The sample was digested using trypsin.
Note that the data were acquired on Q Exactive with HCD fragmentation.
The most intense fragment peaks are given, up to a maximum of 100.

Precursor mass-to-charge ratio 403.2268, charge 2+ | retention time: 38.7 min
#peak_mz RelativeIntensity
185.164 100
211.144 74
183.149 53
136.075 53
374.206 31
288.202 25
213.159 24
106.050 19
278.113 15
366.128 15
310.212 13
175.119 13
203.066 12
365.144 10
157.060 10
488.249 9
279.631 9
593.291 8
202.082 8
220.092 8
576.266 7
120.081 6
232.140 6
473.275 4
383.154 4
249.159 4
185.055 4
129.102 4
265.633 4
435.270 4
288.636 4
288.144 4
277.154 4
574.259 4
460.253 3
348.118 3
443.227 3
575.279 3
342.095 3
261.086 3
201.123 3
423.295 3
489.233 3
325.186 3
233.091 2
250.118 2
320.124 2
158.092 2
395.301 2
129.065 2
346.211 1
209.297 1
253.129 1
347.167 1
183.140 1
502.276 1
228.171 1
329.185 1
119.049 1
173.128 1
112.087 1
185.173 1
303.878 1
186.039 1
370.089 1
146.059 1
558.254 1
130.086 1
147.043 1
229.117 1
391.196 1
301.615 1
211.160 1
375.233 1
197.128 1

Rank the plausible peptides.
VIPLYNS
Confidence: highly likely

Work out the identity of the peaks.
185.164 -> a2 | 211.144 -> int. IP | 183.149 -> int. IP-CO | 136.075 -> immonium Y | 374.206 -> int. PLY | 213.159 -> b2 | 106.050 -> y1 | 278.113 -> int. YN | 366.128 -> y3-NH3 | 310.212 -> b3 | 203.066 -> y2-NH3 | 365.144 -> y3-H2O | 488.249 -> int. PLYN | 593.291 -> y5 | 202.082 -> y2-H2O | 220.092 -> y2 | 576.266 -> y5-NH3 | 383.154 -> y3 | 249.159 -> int. LY-CO | 277.154 -> int. LY | 575.279 -> y5-H2O | 423.295 -> b4 | 250.118 -> int. YN-CO | 395.301 -> a4 | 391.196 -> int. LYN

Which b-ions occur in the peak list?
b2, b3 and b4.